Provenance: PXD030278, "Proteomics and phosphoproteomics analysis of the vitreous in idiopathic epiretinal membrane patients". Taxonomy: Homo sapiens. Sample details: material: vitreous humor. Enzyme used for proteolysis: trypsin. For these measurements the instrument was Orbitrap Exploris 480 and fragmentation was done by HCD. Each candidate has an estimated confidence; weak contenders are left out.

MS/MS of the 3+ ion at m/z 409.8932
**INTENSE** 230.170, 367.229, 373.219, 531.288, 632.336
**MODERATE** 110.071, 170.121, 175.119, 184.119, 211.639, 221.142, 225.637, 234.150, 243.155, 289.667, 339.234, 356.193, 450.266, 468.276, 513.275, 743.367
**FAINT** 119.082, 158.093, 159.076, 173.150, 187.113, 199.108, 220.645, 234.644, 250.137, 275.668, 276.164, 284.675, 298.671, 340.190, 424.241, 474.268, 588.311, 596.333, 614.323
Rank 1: [TMT6plex]-HTQTGTPTR (confidence 99%)
Modified residues: a TMT 6/10/11-plex tag on the N-terminus; Formula: C48[13C]4H87N16[15N]O17; Calculated monoisotopic mass: 1226.6570 Da; Mass error: +0.6 ppm; Cleavages seen: 8 of 8; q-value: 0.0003; Protein match: Coagulation factor XI (F11, P03951); Residues: 169-177; Residues the ladder does not order: none
Annotated peaks:
| m/z | ion |
|---|---|
| 110.071 | immonium H |
| 158.093 | y1-NH3 |
| 159.076 | int TG |
| 175.119 | y1 |
| 184.119 | b1^2+ |
| 187.113 | y3^2+ |
| 199.108 | int TP |
| 225.637 | b2-H2O^2+ |
| 230.170 | cleaved tag |
| 234.644 | b2^2+ |
| 276.164 | y2 |
| 289.667 | b3-H2O^2+ |
| 298.671 | b3^2+ |
| 339.234 | a1 |
| 340.190 | b4-H2O^2+ |
| 356.193 | y3-NH3 |
| 367.229 | b1 |
| 373.219 | y3 |
| 450.266 | b2-H2O |
| 468.276 | b2 |
| 474.268 | y4 |
| 513.275 | y5-H2O |
| 531.288 | y5 |
| 596.333 | b3 |
| 614.323 | y6-H2O |
| 632.336 | y6 |
| 743.367 | y7-NH3 |